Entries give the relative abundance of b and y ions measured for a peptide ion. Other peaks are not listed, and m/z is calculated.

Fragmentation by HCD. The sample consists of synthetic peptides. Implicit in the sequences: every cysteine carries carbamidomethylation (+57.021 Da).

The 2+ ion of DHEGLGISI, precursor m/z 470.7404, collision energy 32
110.071 40 imm H
132.102 519 y1
219.134 869 y2
253.093 340 b2
382.136 250 b3
405.193 30 b8 2+
439.157 240 b4
552.241 220 b5
609.263 999 b6
722.347 270 b7
809.379 100 b8

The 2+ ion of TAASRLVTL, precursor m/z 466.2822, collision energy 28
132.102 120 y1
173.092 400 b2
233.150 320 y2
244.129 40 b3
300.677 30 b6 2+
350.211 30 b7 2+
400.735 30 b8 2+
487.262 40 b5
600.346 110 b6
601.403 20 y5
688.435 200 y6
699.415 410 b7
759.472 999 y7
800.462 120 b8
830.509 140 y8

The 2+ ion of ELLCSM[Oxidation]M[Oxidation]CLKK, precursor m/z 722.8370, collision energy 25
147.113 210 y1
243.134 619 b2
275.208 200 y2
356.218 160 b3
388.292 40 y3
465.216 20 y7 2+
516.249 60 b4
545.232 420 y8 2+
548.323 60 y4
601.774 999 y9 2+
603.281 10 b5
658.316 180 y10 2+
695.358 80 y5
750.316 20 b6
842.393 80 y6
897.352 30 b7
929.425 370 y7
1057.382 40 b8
1089.456 509 y8
1170.466 70 b9
1202.540 190 y9
1298.561 50 b10

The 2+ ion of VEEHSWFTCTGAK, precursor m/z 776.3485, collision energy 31
147.113 260 y1
218.150 130 y2
229.118 260 b2
275.171 260 y3
358.161 40 b3
376.219 250 y4
495.220 270 b4
529.242 20 y9 2+
536.250 260 y5
582.252 300 b5
597.772 470 y10 2+
637.297 440 y6
662.293 190 y11 2+
726.814 140 y12 2+
768.331 120 b6
784.366 559 y7
915.400 100 b7
970.445 659 y8
1016.447 50 b8
1057.477 999 y9
1176.478 60 b9
1194.536 150 y10
1277.526 20 b10
1323.579 80 y11
1334.547 50 b11
1405.584 50 b12
1452.621 20 y12

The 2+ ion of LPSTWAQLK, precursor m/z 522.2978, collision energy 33
147.113 160 y1
211.144 130 b2
260.197 110 y2
298.176 20 b3
323.190 20 y5 2+
388.255 90 y3
399.224 30 b4
459.293 220 y4
465.756 999 y8 2+
645.372 260 y5
656.340 10 b6
746.420 410 y6
784.399 50 b7
833.452 839 y7
930.504 310 y8

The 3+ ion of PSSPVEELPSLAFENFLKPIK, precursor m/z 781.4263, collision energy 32
147.113 350 y1
185.092 559 b2
260.197 90 y2
272.124 480 b3
357.250 999 y3
430.274 40 y7 2+
468.245 240 b5
485.345 380 y4
597.288 210 b6
598.429 220 y5
603.848 140 y10 2+
660.390 90 y11 2+
726.330 539 b7
745.497 150 y6
752.432 909 y13 2+
808.974 280 y14 2+
839.415 619 b8
859.540 350 y7
873.495 190 y15 2+
938.017 290 y16 2+
987.551 140 y17 2+
988.583 500 y8
993.515 40 b18 2+
1023.499 290 b10
1036.077 410 y18 2+
1079.593 190 y19 2+
1123.109 150 y20 2+
1135.651 539 y9
1206.688 480 y10
1319.772 90 y11
1406.804 110 y12
1503.857 819 y13
1616.941 50 y14

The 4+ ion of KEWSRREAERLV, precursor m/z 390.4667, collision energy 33
118.086 20 y1
372.548 10 y9 3+
387.271 20 y3
434.574 210 y10 3+
436.751 10 y7 2+
444.224 10 b3
477.588 999 y11 3+
516.314 20 y4
587.351 30 y5

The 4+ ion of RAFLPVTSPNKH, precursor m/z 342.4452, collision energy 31
156.077 699 y1
228.146 200 b2
248.137 70 y4 2+
284.172 60 y2
291.653 40 y5 2+
293.828 110 y8 3+
342.177 20 y6 2+
375.214 999 b3
391.711 40 y7 2+
398.215 30 y3
440.238 100 y8 2+
488.298 220 b4
495.267 210 y4
582.299 100 y5
683.347 210 y6
782.416 60 y7

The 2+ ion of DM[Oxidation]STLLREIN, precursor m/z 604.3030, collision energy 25
133.061 699 y1
246.145 160 y2
263.070 899 b2
350.102 190 b3
375.187 40 y3
417.213 40 b7 2+
451.149 110 b4
481.734 629 b8 2+
531.289 509 y4
538.276 260 b9 2+
546.790 40 y9 2+
564.233 80 b5
644.373 579 y5
677.317 80 b6
757.457 450 y6
833.419 120 b7
858.504 370 y7
945.536 999 y8
962.461 629 b8
1075.545 450 b9